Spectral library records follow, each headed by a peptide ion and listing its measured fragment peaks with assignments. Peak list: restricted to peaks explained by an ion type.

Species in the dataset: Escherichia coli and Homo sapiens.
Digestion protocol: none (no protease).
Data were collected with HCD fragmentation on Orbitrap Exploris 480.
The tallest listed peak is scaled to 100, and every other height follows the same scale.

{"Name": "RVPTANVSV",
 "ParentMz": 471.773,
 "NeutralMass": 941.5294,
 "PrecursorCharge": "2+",
 "peakList": {"118.086": [14, "y1"], "187.108": [10, "y2-H2O"], "205.119": [41, "y2"], "254.155": [7, "b5-H2O(2+)"], "256.177": [5, "b2"], "320.183": [6, "b6(2+)"], "369.718": [5, "b7(2+)"], "404.719": [6, "b8-NH3(2+)"], "454.277": [9, "b4"], "525.316": [17, "b5"], "611.359": [6, "a6"], "639.357": [100, "b6"], "710.431": [51, "a7"], "738.426": [33, "b7"], "807.453": [7, "b8-H2O"], "825.456": [12, "b8"]}}
How sure: almost certain, 99%